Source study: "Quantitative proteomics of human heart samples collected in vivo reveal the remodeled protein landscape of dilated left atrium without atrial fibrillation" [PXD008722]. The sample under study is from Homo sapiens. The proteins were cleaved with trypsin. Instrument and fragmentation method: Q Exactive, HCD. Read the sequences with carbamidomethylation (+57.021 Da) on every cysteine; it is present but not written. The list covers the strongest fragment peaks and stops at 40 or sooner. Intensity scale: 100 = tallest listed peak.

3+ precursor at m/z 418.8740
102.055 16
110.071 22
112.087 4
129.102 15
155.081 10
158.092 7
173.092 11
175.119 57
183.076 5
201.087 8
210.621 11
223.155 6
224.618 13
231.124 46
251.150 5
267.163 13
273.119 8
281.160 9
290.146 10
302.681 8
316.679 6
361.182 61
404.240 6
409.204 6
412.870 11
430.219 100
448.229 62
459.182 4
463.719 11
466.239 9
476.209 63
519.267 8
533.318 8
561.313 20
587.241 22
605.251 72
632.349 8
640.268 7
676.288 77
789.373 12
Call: EAKHIAEDADR, high
Modifications: none; Error: +0.1 ppm; Bonds covered: 9 of 10; Protein match: Tropomyosin alpha-1 chain (TPM1, P09493); Protein positions: 150-160; Protein's organism: Homo sapiens; Measured neutral mass: 1253.600 Da; Stretches of unproven order: E1-A2
Fragment assignments: {"102.06": "a1", "110.07": "imm H", "112.09": "imm R-NH3", "158.09": "y1-NH3", "173.09": "a2", "175.12": "y1", "183.08": "b2-H2O", "201.09": "b2", "223.16": "internal HI-CO", "224.62": "b4-H2O²⁺", "251.15": "internal HI", "273.12": "y2-NH3", "281.16": "b5-H2O²⁺", "290.15": "y2", "316.68": "b6-H2O²⁺", "361.18": "y3", "412.87": "precursor-H2O³⁺", "448.23": "b4-H2O", "459.18": "y4-NH3", "463.72": "y8²⁺", "466.24": "b4", "476.21": "y4", "561.31": "b5-H2O", "587.24": "y5-H2O", "605.25": "y5", "632.35": "b6-H2O", "676.29": "y6", "789.37": "y7"}